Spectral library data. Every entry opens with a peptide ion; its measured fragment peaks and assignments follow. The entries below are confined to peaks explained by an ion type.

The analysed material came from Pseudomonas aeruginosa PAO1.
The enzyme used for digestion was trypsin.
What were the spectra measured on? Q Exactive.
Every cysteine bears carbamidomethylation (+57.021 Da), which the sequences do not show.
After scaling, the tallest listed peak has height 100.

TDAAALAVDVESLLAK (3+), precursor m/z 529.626
(157.1338,11.9) int(AL-CO);
(185.1280,16.0) int(AL);
(187.1076,68.1) int(VD-CO);
(189.0870,13.9) a2;
(199.0707,12.4) b2-H2O;
(201.1232,32.1) y2-NH3;
(214.1179,37.8) int(AAA);
(215.1024,54.4) int(VD);
(217.0812,55.5) b2;
(218.1496,58.3) y2;
(229.1174,13.6) int(VE);
(258.1068,33.4) int(DAA);
(288.1174,44.2) b3;
(316.1506,10.5) int(VES);
(329.1439,15.5) int(DAAA);
(331.2330,47.4) y3;
(344.1465,10.2) int(DVE);
(359.1561,32.7) b4;
(412.1815,33.6) b5-H2O;
(430.1925,63.9) b5;
(444.3192,13.3) y4;
(525.2665,15.6) b6-H2O;
(531.3493,51.4) y5;
(543.2741,35.7) b6;
(596.3010,17.3) b7-H2O;
(614.3123,13.7) b7;
(660.3859,80.6) y6;
(759.4581,38.5) y7;
(874.4870,100.0) y8
P(correct): 0.99